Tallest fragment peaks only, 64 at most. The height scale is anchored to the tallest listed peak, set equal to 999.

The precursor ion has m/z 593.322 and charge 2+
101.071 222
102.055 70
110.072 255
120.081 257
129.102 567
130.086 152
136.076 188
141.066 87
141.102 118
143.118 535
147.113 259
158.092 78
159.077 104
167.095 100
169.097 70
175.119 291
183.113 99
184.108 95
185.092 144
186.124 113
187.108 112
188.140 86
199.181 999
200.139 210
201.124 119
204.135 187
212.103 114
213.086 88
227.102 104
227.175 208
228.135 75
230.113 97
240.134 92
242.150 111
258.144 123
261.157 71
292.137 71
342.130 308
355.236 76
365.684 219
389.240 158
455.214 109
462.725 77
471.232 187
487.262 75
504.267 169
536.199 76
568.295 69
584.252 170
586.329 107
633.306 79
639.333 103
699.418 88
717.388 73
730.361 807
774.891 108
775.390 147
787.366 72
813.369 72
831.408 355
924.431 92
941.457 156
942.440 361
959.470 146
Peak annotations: 101.071 is Q immonium, 102.055 is E immonium, 129.102 is y1-H2O+, 130.086 is y1-NH3+, 147.113 is y1+, 199.181 is a2+, 212.103 is QT-H2O internal, 227.102 is PE internal, 227.175 is b2+, 230.113 is QT internal, 242.150 is IQ internal, 258.144 is y2-H2O+, 342.130 is PED internal, 355.236 is b3+, 365.684 is y6++, 389.240 is y3+, 455.214 is PEDL internal, 471.232 is y8-H2O++, 504.267 is y4+, 584.252 is PEDLE internal, 633.306 is y5+, 730.361 is y6+, 831.408 is y7+, 941.457 is y8-H2O+, 942.440 is y8-NH3+, 959.470 is y8+
Likeliest peptide: LIQTPEDLEK
Certainty: 0.99
Other possibilities: none
Chemical formula: C52H88N12O19; Explained intensity: 57%; Bonds covered: 7 of 9; Residues whose order the peaks leave open: L8-E9

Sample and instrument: The sample analysed here came from Equus caballus. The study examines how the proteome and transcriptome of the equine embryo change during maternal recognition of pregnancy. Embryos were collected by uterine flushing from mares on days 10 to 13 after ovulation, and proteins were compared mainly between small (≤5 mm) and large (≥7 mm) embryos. Protease used: trypsin. Recorded with HCD fragmentation (instrument: Q Exactive HF).